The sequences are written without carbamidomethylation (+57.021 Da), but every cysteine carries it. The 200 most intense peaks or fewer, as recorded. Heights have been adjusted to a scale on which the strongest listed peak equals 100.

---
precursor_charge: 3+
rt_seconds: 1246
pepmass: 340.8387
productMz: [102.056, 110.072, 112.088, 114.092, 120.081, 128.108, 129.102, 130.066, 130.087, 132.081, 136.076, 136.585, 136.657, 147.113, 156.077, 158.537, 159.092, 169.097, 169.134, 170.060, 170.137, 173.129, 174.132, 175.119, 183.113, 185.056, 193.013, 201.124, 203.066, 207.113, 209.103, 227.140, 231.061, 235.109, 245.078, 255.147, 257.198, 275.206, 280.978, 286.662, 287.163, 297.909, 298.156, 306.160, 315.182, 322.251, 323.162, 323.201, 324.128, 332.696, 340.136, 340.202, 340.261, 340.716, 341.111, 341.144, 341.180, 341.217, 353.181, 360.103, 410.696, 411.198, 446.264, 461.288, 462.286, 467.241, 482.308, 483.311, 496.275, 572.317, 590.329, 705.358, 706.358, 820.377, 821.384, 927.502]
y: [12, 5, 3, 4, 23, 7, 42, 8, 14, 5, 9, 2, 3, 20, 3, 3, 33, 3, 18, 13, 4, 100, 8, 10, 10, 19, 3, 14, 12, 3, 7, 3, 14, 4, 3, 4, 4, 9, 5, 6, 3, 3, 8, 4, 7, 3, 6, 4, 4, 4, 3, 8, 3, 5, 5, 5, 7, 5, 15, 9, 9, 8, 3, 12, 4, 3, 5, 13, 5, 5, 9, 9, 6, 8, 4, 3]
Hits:
* SLDDEWKK | 0.99
Molecular formula: C45H69N11O16
Explained intensity: 60%
Bonds covered: 7 of 7
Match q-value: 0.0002
Observed mass: 1019.494 Da
Peptide ends: one end was not made by the enzyme
Order not fixed by the main ion series: none
Ion assignments:
102.06  Imm-E
129.10  y1-H2O
130.09  y1-NH3
147.11  y1
159.09  Imm-W
173.13  a2
174.13  a2 13C
183.11  b2-H2O
201.12  b2
203.07  int. DD-CO
231.06  int. DD
245.08  int. DE
257.20  y2-H2O
275.21  y2
286.66  y4-H2O^2
287.16  y4-H2O^2 13C
315.18  int. WK
353.18  y5^2
360.10  int. DDE
410.70  y6^2
411.20  y6^2 13C
461.29  y3
467.24  y7^2
572.32  y4-H2O
590.33  y4
705.36  y5
706.36  y5 13C
820.38  y6
821.38  y6 13C

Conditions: The peptides come from proteins digested with trypsin. Instrument used: Q Exactive HF. Fragmentation used: HCD.